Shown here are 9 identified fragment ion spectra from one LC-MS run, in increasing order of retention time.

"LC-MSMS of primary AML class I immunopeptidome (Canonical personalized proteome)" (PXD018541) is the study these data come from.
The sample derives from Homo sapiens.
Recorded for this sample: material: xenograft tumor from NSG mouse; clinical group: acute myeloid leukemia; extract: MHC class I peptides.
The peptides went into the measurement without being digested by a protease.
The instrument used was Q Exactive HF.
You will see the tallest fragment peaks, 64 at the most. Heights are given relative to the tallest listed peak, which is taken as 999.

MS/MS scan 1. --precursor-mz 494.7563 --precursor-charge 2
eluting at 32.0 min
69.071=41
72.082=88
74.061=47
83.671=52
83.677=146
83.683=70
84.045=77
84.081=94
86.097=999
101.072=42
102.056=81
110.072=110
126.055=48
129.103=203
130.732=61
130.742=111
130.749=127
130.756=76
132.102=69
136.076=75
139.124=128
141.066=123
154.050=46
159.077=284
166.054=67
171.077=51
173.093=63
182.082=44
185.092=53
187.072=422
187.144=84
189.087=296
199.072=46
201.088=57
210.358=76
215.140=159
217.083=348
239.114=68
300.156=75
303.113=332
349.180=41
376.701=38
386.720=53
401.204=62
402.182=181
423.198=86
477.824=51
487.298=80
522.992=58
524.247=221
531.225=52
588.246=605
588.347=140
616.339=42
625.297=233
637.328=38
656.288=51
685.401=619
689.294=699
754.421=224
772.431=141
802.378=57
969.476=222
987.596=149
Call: SESPTARQI
ID confidence: near certain, 99%
Calculated monoisotopic mass: 987.4985 Da | Bonds covered: 5 of 8 | Neutral mass: 987.498 Da | Residues the ladder does not order: S1-E2, A6-Q8
Assignments: {"74.061": "imm(T)", "84.045": "imm(E-H2O)", "86.097": "imm(L/I)", "101.072": "imm(Q)", "102.056": "imm(E)", "132.102": "y1", "189.087": "a2", "199.072": "b2-H2O", "217.083": "b2", "386.720": "y7++", "487.298": "y4", "588.347": "y5", "685.401": "y6", "754.421": "y7-H2O", "772.431": "y7"}
Likely also present: GEITGEVHM(+15.99), 2+, precursor 494.72. Ions: y1 166.054, b2 187.072, b3 300.156, y2 303.113, b4 401.204, y3 402.182, y4 531.225, y5 588.246, y6 689.294, y7 802.378

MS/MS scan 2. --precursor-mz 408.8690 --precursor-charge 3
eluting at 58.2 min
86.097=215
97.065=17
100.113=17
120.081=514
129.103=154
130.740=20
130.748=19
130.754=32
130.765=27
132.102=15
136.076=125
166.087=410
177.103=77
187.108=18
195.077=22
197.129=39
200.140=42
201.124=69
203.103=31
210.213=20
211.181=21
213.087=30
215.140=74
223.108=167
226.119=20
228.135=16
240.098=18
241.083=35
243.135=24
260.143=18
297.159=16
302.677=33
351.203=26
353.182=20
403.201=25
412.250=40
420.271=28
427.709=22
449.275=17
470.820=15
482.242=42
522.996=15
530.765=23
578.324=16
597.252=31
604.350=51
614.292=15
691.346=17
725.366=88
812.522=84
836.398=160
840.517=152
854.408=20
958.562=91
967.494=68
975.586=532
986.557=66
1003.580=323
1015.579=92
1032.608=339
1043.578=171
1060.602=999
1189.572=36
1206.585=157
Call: QEIEDKMKGF
ID confidence: near certain, 99%
Calculated monoisotopic mass: 1223.5856 Da | Bonds covered: 7 of 9 | Neutral mass: 1223.585 Da | Residues the ladder does not order: Q1-E2, D5-K6
Assignments: {"86.097": "imm(L/I)", "120.081": "imm(F)", "166.087": "y1", "223.108": "y2", "240.098": "b2-H2O", "241.083": "b2-NH3", "297.159": "y5-NH3++", "351.203": "y3", "353.182": "b3-H2O", "427.709": "y7++", "482.242": "y4", "597.252": "b5-H2O", "725.366": "y6", "836.398": "y7-H2O", "854.408": "y7", "967.494": "y8"}

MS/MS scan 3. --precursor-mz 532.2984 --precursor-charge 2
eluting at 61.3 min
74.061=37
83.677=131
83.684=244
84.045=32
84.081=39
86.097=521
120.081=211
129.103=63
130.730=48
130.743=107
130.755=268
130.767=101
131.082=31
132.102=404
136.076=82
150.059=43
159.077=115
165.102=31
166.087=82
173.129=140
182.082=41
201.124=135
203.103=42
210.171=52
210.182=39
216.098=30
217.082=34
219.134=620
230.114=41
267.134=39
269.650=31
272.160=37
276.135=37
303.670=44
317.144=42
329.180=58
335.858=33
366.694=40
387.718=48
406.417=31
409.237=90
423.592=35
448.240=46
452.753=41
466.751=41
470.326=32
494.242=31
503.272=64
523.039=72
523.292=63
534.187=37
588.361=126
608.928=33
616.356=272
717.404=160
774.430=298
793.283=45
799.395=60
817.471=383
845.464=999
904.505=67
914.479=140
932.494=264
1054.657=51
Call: FQRAITGASL
ID confidence: near certain, 99%
Calculated monoisotopic mass: 1062.5822 Da | Bonds covered: 7 of 9 | Neutral mass: 1062.582 Da | Residues the ladder does not order: F1-Q2, R3-A4
Assignments: {"74.061": "imm(T)", "84.045": "imm(Q-NH3)", "86.097": "imm(L/I)", "120.081": "imm(F)", "131.082": "int(TG-CO)", "132.102": "y1", "159.077": "int(TG)", "201.124": "y2-H2O", "216.098": "int(GAS)", "219.134": "y2", "230.114": "int(TGA)", "272.160": "y3-H2O", "276.135": "b2", "317.144": "int(TGAS)", "329.180": "y4-H2O", "387.718": "b7++", "448.240": "y5", "466.751": "b9++", "503.272": "b4", "523.292": "prec-H2O++", "588.361": "a5", "616.356": "b5", "717.404": "b6", "774.430": "b7", "817.471": "a8", "845.464": "b8", "904.505": "a9", "914.479": "b9-H2O", "932.494": "b9"}

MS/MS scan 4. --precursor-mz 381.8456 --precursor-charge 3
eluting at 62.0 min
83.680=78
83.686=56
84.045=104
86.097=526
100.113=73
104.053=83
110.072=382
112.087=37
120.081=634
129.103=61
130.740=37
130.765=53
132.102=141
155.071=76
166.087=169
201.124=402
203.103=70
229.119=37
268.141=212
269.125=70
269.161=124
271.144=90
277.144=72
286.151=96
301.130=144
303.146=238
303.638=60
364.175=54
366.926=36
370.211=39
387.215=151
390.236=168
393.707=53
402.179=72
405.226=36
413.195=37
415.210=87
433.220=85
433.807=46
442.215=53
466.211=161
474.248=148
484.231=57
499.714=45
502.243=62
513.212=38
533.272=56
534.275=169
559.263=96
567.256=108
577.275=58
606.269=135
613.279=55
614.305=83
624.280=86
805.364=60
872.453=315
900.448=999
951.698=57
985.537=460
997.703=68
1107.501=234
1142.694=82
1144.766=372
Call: ERFSGTYHF
ID confidence: near certain, 99%
Calculated monoisotopic mass: 1142.5145 Da | Bonds covered: 7 of 8 | Neutral mass: 1142.515 Da | Residues the ladder does not order: E1-R2
Assignments: {"84.045": "imm(E-H2O)", "110.072": "imm(H)", "112.087": "imm(R-NH3)", "120.081": "imm(F)", "166.087": "y1", "268.141": "b2-H2O", "269.125": "b2-NH3", "286.151": "b2", "303.146": "y2", "303.638": "y5-H2O++", "402.179": "int(TYH)", "405.226": "a3", "415.210": "b3-H2O", "433.220": "b3", "466.211": "y3", "502.243": "b4-H2O", "559.263": "b5-H2O", "567.256": "y4", "577.275": "b5", "606.269": "y5-H2O", "624.280": "y5"}

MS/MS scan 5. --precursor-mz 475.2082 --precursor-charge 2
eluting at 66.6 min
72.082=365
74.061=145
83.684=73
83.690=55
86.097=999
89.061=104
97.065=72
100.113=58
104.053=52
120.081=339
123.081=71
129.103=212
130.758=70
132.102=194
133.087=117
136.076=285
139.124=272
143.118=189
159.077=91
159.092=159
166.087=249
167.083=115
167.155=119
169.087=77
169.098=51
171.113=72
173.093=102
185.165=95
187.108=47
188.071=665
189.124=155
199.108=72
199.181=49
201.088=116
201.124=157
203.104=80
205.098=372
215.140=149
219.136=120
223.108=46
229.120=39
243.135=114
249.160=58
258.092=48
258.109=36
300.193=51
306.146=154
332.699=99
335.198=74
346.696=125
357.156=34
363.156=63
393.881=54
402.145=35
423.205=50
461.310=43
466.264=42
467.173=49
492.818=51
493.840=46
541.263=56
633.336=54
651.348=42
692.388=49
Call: IESGPGCTW
ID confidence: very likely, 95%
Calculated monoisotopic mass: 948.4011 Da | Bonds covered: 4 of 8 | Neutral mass: 948.402 Da | Residues the ladder does not order: I1-E2, S3-G6
Assignments: {"74.061": "imm(T)", "86.097": "imm(L/I)", "159.092": "imm(W)", "205.098": "y1", "215.140": "a2", "243.135": "b2", "258.092": "int(PGC)", "306.146": "y2", "541.263": "b6"}

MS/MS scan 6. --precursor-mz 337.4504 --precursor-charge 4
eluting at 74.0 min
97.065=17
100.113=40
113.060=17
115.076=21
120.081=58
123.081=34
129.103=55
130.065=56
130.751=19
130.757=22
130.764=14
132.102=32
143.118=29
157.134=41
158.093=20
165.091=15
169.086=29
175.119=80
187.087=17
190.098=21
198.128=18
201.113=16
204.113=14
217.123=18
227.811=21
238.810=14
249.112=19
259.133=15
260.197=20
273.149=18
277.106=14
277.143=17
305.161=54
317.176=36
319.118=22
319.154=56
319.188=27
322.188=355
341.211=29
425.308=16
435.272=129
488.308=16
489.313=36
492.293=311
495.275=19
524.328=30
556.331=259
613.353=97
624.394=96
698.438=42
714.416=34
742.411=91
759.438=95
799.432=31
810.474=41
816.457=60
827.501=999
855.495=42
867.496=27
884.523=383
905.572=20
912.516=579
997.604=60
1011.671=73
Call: RRKDWIGIFR
ID confidence: near certain, 99%
Calculated monoisotopic mass: 1345.7731 Da | Bonds covered: 6 of 9 | Neutral mass: 1345.772 Da | Residues the ladder does not order: R1-D4
Assignments: {"120.081": "imm(F)", "158.093": "y1-NH3", "175.119": "y1", "305.161": "y2-NH3", "322.188": "y2", "435.272": "y3", "492.293": "y4", "556.331": "b4", "714.416": "a5", "742.411": "b5", "827.501": "a6", "855.495": "b6", "884.523": "a7", "912.516": "b7"}

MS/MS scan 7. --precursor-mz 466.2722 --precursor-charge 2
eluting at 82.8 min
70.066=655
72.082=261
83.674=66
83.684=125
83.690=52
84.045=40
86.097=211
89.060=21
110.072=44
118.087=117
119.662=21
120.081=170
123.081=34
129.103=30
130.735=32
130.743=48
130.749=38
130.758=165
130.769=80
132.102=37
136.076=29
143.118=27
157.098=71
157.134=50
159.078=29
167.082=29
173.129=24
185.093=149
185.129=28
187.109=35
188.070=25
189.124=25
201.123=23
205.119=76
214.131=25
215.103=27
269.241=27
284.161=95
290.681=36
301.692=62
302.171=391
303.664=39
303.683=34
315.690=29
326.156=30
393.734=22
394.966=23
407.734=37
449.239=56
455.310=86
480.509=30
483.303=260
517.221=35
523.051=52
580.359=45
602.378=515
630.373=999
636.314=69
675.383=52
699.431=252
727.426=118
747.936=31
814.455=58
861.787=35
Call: GRIGVFPSV
ID confidence: near certain, 99%
Calculated monoisotopic mass: 930.5287 Da | Bonds covered: 5 of 8 | Neutral mass: 930.530 Da | Residues the ladder does not order: G1-R2, I3-V5
Assignments: {"70.066": "imm(P)", "72.082": "imm(V)", "86.097": "imm(L/I)", "118.087": "y1", "120.081": "imm(F)", "129.103": "int(GV-CO)", "157.098": "int(GV)", "167.082": "int(PS-H2O)", "185.093": "int(PS)", "187.109": "y2-H2O", "205.119": "y2", "214.131": "b2", "284.161": "y3-H2O", "302.171": "y3", "315.690": "b6++", "407.734": "b8++", "449.239": "y4", "455.310": "a5", "483.303": "b5", "602.378": "a6", "630.373": "b6", "699.431": "a7", "727.426": "b7", "814.455": "b8"}

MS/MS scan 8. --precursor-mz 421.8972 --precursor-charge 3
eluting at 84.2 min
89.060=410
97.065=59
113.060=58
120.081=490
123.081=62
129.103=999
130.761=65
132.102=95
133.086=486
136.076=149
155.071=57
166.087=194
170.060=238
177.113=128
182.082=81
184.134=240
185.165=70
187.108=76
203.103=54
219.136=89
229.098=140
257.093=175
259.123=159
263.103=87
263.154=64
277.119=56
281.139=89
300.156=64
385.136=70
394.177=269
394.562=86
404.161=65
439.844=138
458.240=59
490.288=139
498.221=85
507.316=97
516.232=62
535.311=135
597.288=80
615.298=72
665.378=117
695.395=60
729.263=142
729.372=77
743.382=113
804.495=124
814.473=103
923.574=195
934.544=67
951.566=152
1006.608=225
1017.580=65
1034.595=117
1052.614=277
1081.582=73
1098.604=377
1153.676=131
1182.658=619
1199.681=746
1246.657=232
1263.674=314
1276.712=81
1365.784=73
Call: QRIHLRFM(+15.99)F
ID confidence: very likely, 90%
Calculated monoisotopic mass: 1262.6706 Da | Bonds covered: 4 of 8 | Neutral mass: 1262.670 Da | Residues the ladder does not order: Q1-H4, L5-R6
Assignments: {"120.081": "imm(F)", "166.087": "y1", "507.316": "a4", "535.311": "b4", "665.378": "y5-CH4SO", "729.372": "y5", "804.495": "b6", "923.574": "a7", "934.544": "b7-NH3", "951.566": "b7", "1081.582": "b8-NH3", "1098.604": "b8", "1263.674": "prec"}

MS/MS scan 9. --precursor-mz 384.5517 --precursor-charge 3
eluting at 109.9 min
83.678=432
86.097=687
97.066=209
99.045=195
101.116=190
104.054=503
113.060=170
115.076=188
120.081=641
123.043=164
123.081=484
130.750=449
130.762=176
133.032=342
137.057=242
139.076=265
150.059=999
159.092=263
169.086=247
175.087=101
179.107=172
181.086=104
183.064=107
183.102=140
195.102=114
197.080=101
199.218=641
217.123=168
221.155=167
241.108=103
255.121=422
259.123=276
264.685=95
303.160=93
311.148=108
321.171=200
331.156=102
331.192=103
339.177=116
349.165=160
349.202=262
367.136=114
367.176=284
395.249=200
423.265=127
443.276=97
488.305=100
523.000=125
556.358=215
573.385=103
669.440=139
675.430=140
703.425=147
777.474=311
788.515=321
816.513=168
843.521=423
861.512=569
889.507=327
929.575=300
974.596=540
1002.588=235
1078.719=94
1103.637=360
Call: GRTKLFWLM
ID confidence: near certain, 99%
Calculated monoisotopic mass: 1150.6321 Da | Bonds covered: 5 of 8 | Neutral mass: 1150.633 Da | Residues the ladder does not order: G1-K4
Assignments: {"86.097": "imm(L/I)", "104.054": "imm(M)", "120.081": "imm(F)", "150.059": "y1", "159.092": "imm(W)", "443.276": "b4", "556.358": "b5", "675.430": "a6", "703.425": "b6", "861.512": "a7", "889.507": "b7", "974.596": "a8", "1002.588": "b8"}